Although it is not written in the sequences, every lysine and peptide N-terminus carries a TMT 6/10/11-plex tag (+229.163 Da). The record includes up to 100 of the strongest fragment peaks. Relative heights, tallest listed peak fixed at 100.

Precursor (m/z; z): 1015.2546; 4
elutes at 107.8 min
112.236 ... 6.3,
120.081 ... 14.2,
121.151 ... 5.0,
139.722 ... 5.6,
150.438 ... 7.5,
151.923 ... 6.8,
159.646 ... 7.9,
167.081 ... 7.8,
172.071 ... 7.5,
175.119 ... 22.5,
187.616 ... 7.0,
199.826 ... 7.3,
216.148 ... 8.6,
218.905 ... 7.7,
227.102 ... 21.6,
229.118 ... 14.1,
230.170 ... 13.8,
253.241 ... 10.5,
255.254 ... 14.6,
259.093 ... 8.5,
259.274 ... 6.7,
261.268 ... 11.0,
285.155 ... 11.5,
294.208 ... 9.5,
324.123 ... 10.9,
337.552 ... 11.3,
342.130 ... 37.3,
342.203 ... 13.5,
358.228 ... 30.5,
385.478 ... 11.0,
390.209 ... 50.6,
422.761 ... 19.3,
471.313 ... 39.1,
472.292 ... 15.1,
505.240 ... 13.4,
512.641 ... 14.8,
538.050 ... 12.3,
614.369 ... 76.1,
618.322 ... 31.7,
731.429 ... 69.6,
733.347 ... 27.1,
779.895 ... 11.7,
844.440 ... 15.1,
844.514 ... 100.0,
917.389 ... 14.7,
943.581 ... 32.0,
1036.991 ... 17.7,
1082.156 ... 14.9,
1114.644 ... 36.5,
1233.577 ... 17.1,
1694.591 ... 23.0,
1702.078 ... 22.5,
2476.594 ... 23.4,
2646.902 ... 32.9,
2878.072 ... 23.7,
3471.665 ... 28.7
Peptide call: QLPYLVGNIVEILEMNPEDEAEEDGANIDLDSQR, 90%
Modifications: only the fixed ones
Precursor mass error: +5.3 ppm
Explained intensity: 46%
Backbone bonds with an ion: 11 of 33
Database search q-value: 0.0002
Protein: TATA-binding protein (KIW84_015806, A0A9D5H0W8)
Position in protein: 68-101
Protein's organism: Pisum sativum
Neutral mass: 4056.989 Da
Interpreted peaks:
844.514	b5
731.429	b4
390.209	y3
471.313	b2
342.130	internal-PED
1114.644	b8
943.581	b6
618.322	y5
358.228	b1
733.347	y6
175.119	y1
230.170	intact tag
342.203	internal-IVE
505.240	y4
285.155	internal-GNI

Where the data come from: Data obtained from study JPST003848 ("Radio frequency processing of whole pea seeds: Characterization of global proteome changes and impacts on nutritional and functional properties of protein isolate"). The sample analysed here came from Lathyrus oleraceus subsp. oleraceus. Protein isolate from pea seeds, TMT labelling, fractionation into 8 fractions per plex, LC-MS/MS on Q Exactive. Recorded for this sample: material: seed protein isolate. The peptides come from proteins digested with trypsin. The instrument was Q Exactive.